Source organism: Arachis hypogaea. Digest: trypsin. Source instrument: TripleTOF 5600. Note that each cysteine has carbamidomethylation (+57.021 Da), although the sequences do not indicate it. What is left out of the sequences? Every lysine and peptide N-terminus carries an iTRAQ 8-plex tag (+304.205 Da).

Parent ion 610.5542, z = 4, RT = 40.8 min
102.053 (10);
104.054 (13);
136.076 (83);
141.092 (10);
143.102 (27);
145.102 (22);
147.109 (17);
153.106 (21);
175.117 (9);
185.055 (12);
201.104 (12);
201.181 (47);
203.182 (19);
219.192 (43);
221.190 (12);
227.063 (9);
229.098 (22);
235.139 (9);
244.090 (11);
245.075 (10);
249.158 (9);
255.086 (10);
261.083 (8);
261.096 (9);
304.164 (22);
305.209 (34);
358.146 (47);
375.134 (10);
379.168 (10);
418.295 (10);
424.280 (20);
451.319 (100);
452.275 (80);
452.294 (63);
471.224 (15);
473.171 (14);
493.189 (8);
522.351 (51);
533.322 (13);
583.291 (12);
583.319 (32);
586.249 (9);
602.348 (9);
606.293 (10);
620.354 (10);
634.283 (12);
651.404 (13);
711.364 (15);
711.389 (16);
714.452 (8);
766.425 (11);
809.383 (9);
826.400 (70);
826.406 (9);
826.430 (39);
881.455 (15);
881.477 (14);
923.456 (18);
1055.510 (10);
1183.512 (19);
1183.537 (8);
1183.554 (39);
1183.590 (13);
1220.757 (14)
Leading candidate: FMQDPMEIYVDDEAK
Est. probability: 0.99
PTMs: only the fixed ones
Elemental formula: C94[13C]14H167N23[15N]2O34S2
Monoisotopic mass: 2438.1959 Da
Precursor mass error: -3.4 ppm
Intensity explained: 42%
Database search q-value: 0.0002
Measured neutral mass: 2438.188 Da
Fragment annotation: 104.054 [immonium M], 136.076 [immonium Y], 358.146 [int PME], 375.134 [int MQD], 424.280 [a1], 451.319 [y1], 452.275 [b1], 471.224 [int PMEI], 473.171 [int DPME], 493.189 [int YVDD], 522.351 [y2], 583.319 [b2], 606.293 [prec-NH3^4], 651.404 [y3], 711.389 [b3], 766.425 [y4], 809.383 [b4-NH3], 826.406 [b4], 881.455 [y5], 923.456 [b5], 1183.537 [b7]